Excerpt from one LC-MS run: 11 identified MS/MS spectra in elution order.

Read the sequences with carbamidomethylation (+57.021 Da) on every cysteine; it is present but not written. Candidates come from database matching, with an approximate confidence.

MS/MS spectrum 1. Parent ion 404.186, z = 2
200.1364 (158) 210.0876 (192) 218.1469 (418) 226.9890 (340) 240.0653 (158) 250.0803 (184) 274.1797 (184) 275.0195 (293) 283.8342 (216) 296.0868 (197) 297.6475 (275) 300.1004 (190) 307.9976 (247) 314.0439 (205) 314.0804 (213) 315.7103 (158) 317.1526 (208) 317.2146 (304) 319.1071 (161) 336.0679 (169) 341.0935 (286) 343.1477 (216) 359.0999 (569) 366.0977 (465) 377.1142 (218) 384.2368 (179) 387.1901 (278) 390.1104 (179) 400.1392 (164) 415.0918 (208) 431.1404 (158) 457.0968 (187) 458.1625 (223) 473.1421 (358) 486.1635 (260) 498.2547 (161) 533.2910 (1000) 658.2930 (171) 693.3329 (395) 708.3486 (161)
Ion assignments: y2 218.15 | y3 317.21 | y5 533.29 | y6 693.33 | b3 390.11 | y2-H2O 200.14 | b4-H2O 473.14 | int. CDT-H2O 359.10 | int. CDT 377.11
Rank 1: NCDTVAK
Chance of being right: 98%
Alternative assignments: none in contention
Calculated monoisotopic mass: 806.3593 Da
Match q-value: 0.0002

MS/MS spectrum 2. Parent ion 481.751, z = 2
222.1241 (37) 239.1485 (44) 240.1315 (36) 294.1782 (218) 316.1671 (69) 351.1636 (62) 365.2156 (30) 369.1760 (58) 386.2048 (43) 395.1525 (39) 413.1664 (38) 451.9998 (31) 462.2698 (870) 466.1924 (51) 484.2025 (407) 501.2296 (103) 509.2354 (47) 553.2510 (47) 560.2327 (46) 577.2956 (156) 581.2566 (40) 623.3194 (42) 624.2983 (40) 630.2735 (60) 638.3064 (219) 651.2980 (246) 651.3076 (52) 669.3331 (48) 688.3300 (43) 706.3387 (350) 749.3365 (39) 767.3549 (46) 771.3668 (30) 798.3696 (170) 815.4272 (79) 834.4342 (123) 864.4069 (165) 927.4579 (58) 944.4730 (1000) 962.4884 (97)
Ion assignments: y2 294.18 | y3 365.22 | y4 462.27 | y5 577.30 | y6 706.34 | y7 834.43 | b3 386.20 | b4 501.23 | y6-H2O 688.33 | b2-H2O 239.15 | b2-NH3 240.13 | b3-NH3 369.18 | b4-NH3 484.20 | b5-NH3 581.26 | b6-H2O 651.31 | b7-H2O 798.37 | precursor 962.49 | int. PAF 316.17 | int. EDPA 413.17
Rank 1: QKEDPAFK
Chance of being right: 99%
Alternative assignments: none in contention
Calculated monoisotopic mass: 961.4869 Da
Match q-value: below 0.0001

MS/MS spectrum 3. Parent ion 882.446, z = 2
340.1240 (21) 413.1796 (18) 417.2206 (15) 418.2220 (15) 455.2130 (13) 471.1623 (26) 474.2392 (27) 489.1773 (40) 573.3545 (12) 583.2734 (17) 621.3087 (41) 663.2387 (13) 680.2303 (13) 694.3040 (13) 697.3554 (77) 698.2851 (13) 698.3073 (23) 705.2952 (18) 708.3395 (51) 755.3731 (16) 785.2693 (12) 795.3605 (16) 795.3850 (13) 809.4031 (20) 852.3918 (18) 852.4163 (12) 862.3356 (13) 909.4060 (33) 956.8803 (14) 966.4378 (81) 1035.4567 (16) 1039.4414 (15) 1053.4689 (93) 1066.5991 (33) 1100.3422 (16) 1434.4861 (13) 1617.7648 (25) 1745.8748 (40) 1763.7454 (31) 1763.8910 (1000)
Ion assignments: y5 573.35 | y9 1066.60 | y12 2+ 697.36 | b6 583.27 | b7 698.31 | b10 1035.46 | b15 1617.76 | b15 2+ 809.40 | b13-H2O 2+ 708.34 | precursor 1763.89
Rank 1: LAADPDDHEARLELAK
Chance of being right: 90%
Alternative assignments: none in contention
Calculated monoisotopic mass: 1762.8850 Da
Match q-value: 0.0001

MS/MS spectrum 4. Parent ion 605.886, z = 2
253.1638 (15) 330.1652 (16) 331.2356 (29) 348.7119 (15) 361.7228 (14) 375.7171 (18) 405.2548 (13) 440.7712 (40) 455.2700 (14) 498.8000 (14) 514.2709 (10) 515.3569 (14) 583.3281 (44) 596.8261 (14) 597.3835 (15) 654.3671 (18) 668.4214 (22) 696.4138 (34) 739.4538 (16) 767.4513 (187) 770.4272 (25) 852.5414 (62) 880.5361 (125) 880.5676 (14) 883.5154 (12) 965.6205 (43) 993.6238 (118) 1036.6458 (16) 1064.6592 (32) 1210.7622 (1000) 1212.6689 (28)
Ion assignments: y3 331.24 | y5 515.36 | b4 455.27 | b5 583.33 | b6 696.41 | b6 2+ 348.71 | b7 767.45 | b8 880.54 | b8 2+ 440.77 | b9 993.62 | b10 1064.66 | b2-NH3 253.16 | b7-NH3 2+ 375.72 | a6 668.42 | a7 739.45 | a8 852.54 | a9 965.62 | precursor 1210.76
Rank 1: LRGQQLALIAK
Chance of being right: 99%
Alternative assignments: none in contention
Calculated monoisotopic mass: 1209.7557 Da
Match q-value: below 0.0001

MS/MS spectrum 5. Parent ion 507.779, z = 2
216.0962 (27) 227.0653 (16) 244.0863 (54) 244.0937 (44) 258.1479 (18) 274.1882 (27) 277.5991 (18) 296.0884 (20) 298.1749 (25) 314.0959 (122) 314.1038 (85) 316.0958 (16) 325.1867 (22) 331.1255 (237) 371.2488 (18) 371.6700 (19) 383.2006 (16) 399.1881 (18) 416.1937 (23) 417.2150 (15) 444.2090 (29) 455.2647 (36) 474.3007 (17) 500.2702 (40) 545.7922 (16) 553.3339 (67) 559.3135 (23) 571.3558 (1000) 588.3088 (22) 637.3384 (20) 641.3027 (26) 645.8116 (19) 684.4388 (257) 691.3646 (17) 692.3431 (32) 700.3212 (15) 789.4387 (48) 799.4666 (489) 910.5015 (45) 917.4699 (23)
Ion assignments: y2 274.19 | y4 474.30 | y5 571.36 | y6 684.44 | y7 799.47 | b2 216.10 | b3 331.13 | b4 444.21 | y8-NH3 910.50 | y8-H2O 2+ 455.26 | b3-NH3 314.10 | int. QD 244.09 | int. LPS 298.17
Rank 1: SQDLPSIVR
Chance of being right: 99%
Alternative assignments: none in contention
Calculated monoisotopic mass: 1013.5506 Da
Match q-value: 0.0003

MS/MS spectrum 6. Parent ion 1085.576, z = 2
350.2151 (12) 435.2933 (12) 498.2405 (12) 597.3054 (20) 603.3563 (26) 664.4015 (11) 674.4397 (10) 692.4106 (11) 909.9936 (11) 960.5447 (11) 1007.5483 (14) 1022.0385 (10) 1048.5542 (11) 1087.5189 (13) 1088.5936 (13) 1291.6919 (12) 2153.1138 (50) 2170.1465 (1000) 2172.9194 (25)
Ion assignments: y9 1007.55 | y11 2+ 597.31 | b3 350.22 | b7 692.41 | b11 1048.55 | b13 1291.69 | b6-H2O 603.36 | precursor 2170.15
Rank 1: LVHISAAGVEADKPTAFNTTK
Chance of being right: 90%
Alternative assignments: none in contention
Calculated monoisotopic mass: 2169.1430 Da
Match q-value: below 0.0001

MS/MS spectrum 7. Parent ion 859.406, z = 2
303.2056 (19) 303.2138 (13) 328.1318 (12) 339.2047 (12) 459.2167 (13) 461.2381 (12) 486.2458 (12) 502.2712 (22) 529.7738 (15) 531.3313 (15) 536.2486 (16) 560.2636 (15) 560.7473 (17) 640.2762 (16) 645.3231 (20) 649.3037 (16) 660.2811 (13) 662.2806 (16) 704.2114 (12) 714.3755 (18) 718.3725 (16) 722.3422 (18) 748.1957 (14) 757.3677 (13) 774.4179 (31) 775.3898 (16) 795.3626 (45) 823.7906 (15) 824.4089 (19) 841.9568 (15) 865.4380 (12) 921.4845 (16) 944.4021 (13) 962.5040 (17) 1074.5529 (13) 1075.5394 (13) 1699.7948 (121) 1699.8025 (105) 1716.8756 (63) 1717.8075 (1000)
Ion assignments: y2 303.21 | y4 531.33 | y6 774.42 | y7 921.48 | y7 2+ 461.24 | y8 2+ 529.77 | b5 660.28 | b7 944.40 | y11-NH3 2+ 722.34 | y12-H2O 2+ 757.37 | precursor 1717.81
Rank 1: WASWEHFNELDRK
Chance of being right: 90%
Alternative assignments: none in contention
Calculated monoisotopic mass: 1716.8009 Da
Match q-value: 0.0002

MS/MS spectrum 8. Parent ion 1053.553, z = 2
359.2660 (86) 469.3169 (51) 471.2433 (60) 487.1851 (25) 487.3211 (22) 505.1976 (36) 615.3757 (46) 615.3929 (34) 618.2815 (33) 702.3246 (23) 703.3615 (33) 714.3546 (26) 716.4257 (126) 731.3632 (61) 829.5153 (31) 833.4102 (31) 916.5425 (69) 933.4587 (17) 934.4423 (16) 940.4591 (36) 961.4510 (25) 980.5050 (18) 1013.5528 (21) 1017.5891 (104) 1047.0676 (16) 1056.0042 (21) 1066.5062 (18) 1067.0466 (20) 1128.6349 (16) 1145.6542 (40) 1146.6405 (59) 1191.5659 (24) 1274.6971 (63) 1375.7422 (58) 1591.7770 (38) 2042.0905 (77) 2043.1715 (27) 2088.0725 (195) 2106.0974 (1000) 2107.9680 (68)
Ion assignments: y3 359.27 | y4 487.32 | y5 615.38 | y6 716.43 | y7 829.52 | y8 916.54 | y9 1017.59 | y10 1145.65 | y11 1274.70 | y12 1375.74 | y16 2+ 940.46 | b4 471.24 | b5 618.28 | b6 731.36 | b8 961.45 | y10-NH3 1128.63 | a8 933.46 | precursor 2106.10 | int. IEDM[Oxidation] 505.20
Rank 1: LIEDM[Oxidation]LTEQTSITQQVLK
Chance of being right: 99%
Alternative assignments: none in contention
Calculated monoisotopic mass: 2105.0926 Da
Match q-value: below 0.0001

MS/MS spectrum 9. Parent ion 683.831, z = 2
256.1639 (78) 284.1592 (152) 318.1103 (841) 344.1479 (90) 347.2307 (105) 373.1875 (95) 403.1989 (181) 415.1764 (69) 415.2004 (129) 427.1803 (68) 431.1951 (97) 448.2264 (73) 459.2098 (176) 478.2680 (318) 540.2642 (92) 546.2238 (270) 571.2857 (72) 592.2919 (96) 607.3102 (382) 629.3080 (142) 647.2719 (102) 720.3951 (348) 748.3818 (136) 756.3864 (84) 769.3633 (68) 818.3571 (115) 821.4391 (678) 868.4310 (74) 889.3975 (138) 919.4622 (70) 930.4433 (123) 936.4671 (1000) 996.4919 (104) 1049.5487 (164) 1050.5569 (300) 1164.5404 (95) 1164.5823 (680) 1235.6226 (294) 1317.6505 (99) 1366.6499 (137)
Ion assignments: y3 347.23 | y4 478.27 | y5 607.31 | y6 720.40 | y7 821.44 | y8 936.47 | y9 1049.55 | y10 1164.58 | y11 1235.62 | b3 318.11 | b4 431.20 | b5 546.22 | b6 647.27 | b8 889.40 | a4 403.20 | precursor 1366.65 | int. DTLE 459.21
Rank 1: MADLDTLEMLSK
Chance of being right: 99%
Alternative assignments: none in contention
Calculated monoisotopic mass: 1365.6520 Da
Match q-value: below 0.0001

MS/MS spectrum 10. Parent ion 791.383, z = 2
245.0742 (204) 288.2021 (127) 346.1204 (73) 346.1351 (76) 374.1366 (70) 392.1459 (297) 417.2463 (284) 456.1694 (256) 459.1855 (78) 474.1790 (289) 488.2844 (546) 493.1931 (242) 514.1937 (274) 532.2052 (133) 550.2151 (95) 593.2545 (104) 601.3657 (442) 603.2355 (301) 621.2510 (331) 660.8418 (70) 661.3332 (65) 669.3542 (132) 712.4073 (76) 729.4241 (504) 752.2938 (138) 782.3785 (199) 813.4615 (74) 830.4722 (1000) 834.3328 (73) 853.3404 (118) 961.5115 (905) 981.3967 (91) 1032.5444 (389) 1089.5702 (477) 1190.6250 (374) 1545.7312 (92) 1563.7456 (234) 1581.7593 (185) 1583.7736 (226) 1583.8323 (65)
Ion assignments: y2 288.20 | y3 417.25 | y4 488.28 | y5 601.37 | y6 729.42 | y7 830.47 | y8 961.51 | y9 1032.54 | y10 1089.57 | y11 1190.63 | y12 2+ 669.35 | b2 245.07 | b3 392.15 | b4 493.19 | b5 550.22 | b6 621.25 | b7 752.29 | b8 853.34 | b9 981.40 | y6-NH3 712.41 | y12-NH3 2+ 660.84 | b3-H2O 374.14 | b5-H2O 532.21 | b6-H2O 603.24 | a6 593.25 | precursor-H2O 2+ 782.38 | precursor 1581.76
Rank 1: EDFTGAMTQLAELR
Chance of being right: 99%
Alternative assignments: none in contention
Calculated monoisotopic mass: 1580.7505 Da
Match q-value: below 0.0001

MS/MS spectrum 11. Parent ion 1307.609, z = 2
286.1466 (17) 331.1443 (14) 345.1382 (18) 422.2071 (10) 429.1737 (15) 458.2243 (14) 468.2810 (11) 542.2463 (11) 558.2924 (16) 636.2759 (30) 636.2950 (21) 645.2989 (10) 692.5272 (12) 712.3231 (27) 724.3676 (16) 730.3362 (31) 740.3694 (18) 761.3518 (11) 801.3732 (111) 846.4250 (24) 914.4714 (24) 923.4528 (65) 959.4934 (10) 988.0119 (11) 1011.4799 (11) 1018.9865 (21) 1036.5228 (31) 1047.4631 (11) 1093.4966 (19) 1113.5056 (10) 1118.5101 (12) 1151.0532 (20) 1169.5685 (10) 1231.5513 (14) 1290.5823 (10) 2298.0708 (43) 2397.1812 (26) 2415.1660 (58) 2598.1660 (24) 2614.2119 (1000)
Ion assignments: y7 801.37 | y8 914.47 | b3 331.14 | b6 636.28 | b8 846.43 | b9 959.49 | precursor 2614.21
Rank 1: ACVFTGPILNGDYEYLPEEGDVR
Chance of being right: 90%
Alternative assignments: none in contention
Calculated monoisotopic mass: 2613.2057 Da
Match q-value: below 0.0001

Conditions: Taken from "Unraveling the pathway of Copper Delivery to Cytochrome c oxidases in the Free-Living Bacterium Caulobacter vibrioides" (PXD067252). Sampled organism(s): Caulobacter vibrioides NA1000. For digestion, trypsin was used. Note that the instrument was timsTOF Pro.